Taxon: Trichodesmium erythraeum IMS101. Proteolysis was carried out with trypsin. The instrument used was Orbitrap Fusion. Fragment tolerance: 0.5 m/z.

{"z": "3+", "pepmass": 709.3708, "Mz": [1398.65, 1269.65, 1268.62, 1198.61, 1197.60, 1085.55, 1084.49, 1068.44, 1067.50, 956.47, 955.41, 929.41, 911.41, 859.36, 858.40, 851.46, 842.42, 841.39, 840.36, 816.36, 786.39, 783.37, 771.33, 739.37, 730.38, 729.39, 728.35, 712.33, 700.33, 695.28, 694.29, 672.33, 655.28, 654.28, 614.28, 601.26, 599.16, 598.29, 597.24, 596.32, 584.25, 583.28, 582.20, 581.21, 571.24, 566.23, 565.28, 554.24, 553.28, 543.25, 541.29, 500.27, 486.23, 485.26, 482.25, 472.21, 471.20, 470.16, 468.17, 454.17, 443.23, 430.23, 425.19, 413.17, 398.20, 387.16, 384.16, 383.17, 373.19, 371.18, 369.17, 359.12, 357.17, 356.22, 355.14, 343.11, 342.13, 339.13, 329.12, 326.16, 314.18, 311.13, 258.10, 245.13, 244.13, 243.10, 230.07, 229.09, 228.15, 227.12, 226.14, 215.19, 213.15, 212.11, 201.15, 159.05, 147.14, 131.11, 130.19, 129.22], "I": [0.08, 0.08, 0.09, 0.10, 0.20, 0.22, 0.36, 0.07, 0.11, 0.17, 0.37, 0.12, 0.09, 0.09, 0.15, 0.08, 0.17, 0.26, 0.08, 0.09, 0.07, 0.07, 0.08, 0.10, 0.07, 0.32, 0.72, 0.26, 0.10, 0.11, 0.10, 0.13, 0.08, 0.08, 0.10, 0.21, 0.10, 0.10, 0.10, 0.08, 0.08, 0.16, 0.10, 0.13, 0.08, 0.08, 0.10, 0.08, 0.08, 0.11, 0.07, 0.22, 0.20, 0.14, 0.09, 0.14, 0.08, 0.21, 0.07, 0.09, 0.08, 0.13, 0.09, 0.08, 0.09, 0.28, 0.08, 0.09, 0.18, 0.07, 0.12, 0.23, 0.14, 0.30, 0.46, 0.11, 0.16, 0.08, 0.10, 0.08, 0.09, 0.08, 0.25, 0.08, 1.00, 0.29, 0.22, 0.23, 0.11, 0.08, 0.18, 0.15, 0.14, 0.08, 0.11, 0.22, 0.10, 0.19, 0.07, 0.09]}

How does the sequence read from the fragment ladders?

At charge 3+, a precursor m/z of 709.3708 gives a neutral mass of 2125.091 Da.

The y ladder begins at 19.018 (water plus a proton) and is read from the C-terminus:
y1 147.14: +128.12 = K/Q
y2 244.13: +96.99 = P
y3 373.19: +129.06 = E
y4 486.23: +113.04 = L/I
y5 614.28: +128.05 = K/Q
y6 728.35: +114.07 = N
y7 841.39: +113.04 = L/I
y8 955.41: +114.02 = N
y9 1084.49: +129.08 = E
y10 1197.60: +113.11 = L/I
y11 1268.62: +71.02 = A
From the end of the y ladder to the whole peptide (MH+): 857.48 = an unread stretch

The b series is read from the N-terminus and starts from a proton (1.007):
b2 159.05: +158.04 = perhaps A + S, or G + T (order unknown)
b3 258.10: +99.05 = V
b4 387.16: +129.06 = E
b5 500.27: +113.11 = L/I
b6 601.26: +100.99 = T
b8 858.40: +257.14 = perhaps A + W, or C(+57.02) + P, or E + K/Q, or R + T (order unknown)
b9 929.41: +71.01 = A
b? 1398.65: +469.24 = an unread stretch

Reading, N- to C-terminus: [158.04 Da]VELT[257.14 Da]ALENLN(K/Q)LEP(K/Q) (unresolved stretches are given as masses). L is written for L/I.

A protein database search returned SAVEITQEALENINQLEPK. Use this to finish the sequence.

SA weighs 158.069, for the gap of 158.04.
QE weighs 257.101, for the gap of 257.14.
Whole peptide: calculated 2125.090 Da, measured 2125.091.

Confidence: near certain
Ions assigned:
| m/z | ion |
|---|---|
| 131.11 | a2 |
| 147.14 | y1 |
| 159.05 | b2 |
| 226.14 | y2-H2O |
| 244.13 | y2 |
| 258.10 | b3 |
| 355.14 | y3-H2O |
| 359.12 | a4 |
| 369.17 | b4-H2O |
| 373.19 | y3 |
| 387.16 | b4 |
| 468.17 | y4-H2O |
| 472.21 | a5 |
| 482.25 | b5-H2O |
| 486.23 | y4 |
| 500.27 | b5 |
| 543.25 | y9^2 |
| 583.28 | b6-H2O |
| 584.25 | b6-H2O iso1 |
| 596.32 | y5-H2O |
| 597.24 | y5-NH3 |
| 601.26 | b6 |
| 614.28 | y5 |
| 700.33 | b13^2 |
| 712.33 | b7-NH3 |
| 728.35 | y6 |
| 840.36 | b8-H2O |
| 841.39 | y7 |
| 842.42 | y7 iso1 |
| 858.40 | b8 |
| 859.36 | b8 iso1 |
| 911.41 | b9-H2O |
| 929.41 | b9 |
| 955.41 | y8 |
| 956.47 | y8 iso1 |
| 1067.50 | y9-NH3 |
| 1068.44 | y9-NH3 iso1 |
| 1084.49 | y9 |
| 1085.55 | y9 iso1 |
| 1197.60 | y10 |
| 1198.61 | y10 iso1 |
| 1268.62 | y11 |
| 1269.65 | y11 iso1 |
| 1398.65 | b13 |